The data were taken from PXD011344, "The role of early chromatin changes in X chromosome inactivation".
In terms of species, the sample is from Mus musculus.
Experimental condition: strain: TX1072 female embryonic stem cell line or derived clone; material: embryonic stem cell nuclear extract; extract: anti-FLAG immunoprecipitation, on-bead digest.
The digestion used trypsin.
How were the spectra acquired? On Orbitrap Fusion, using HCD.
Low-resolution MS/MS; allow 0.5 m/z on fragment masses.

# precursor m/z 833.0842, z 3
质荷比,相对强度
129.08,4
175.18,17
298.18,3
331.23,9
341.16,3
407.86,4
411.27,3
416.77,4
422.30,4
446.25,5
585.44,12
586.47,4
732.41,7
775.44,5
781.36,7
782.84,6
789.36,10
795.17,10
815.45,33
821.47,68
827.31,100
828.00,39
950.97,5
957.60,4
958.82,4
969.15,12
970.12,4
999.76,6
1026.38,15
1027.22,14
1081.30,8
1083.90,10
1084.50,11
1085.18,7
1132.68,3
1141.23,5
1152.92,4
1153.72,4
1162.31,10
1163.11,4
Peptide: DLSLPVMSRPHFGLDRDDDRR
Estimated probability: 90%
Mods: none | Chemical formula: C105H169N35O34S | Precursor mass error: +0.6 ppm | Protein: Paternally-expressed gene 3 protein (Peg3, Q3URU2) | Residues whose order the peaks leave open: L2-S8, P10-D17
Fragment assignments: y1 at 175.18, y2 at 331.23, y3 at 446.25, y13(2+) at 828.00, y20(3+) at 795.17, b9 at 999.76, b17(2+) at 969.15, b19(2+) at 1084.50, b20(2+) at 1162.31, b3-H2O at 298.18, b4-H2O at 411.27, y6-NH3 or a8 at 815.45, b18(2+) or y17-H2O(2+) at 1026.38, p-H2O(3+) at 827.31